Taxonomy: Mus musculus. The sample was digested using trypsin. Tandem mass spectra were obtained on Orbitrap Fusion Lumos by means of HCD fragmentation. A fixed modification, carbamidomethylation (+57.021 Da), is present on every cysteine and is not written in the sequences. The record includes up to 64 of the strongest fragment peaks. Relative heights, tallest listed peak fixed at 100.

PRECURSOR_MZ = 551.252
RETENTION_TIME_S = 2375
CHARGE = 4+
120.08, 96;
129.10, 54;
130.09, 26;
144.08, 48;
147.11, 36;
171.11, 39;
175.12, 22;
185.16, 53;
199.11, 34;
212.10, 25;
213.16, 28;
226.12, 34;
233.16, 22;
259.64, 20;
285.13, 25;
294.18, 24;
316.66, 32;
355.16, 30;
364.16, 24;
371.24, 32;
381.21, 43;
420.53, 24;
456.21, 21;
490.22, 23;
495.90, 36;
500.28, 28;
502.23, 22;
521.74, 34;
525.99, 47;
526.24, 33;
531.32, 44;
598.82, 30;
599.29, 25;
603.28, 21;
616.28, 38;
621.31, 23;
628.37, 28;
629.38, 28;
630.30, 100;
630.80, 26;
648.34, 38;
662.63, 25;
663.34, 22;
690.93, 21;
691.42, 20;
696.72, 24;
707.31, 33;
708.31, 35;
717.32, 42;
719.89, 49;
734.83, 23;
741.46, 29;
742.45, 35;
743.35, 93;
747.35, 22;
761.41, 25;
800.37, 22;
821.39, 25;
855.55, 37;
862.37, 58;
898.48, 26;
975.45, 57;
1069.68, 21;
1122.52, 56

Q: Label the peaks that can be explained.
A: y1 = 147.11; y2 = 294.18; y3 = 381.21; y4^2+ = 259.64; y5^2+ = 316.66; y6 = 747.35; y7 = 862.37; y8 = 975.45; y9 = 1122.52; y10^2+ = 630.30; y10^3+ = 420.53; y12^2+ = 743.35; y12^3+ = 495.90; y13^2+ = 800.37; y17^4+ = 525.99; b2 = 199.11; b4 = 456.21; b5 = 603.28; b6 = 717.32; y1-18 = 129.10; y1-17 = 130.09; y12-17^2+ = 734.83; a2 = 171.11; int NP = 212.10; int PQ = 226.12; int HF = 285.13; int PQE = 355.16; int PEH = 364.16; int PQEF = 502.23; int PQEFN = 616.28; F immonium = 120.08; y17^4+ M+1 = 526.24

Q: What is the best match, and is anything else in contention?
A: TPQEFNPEHFLDDNHSFK
Confidence in the match: 0.99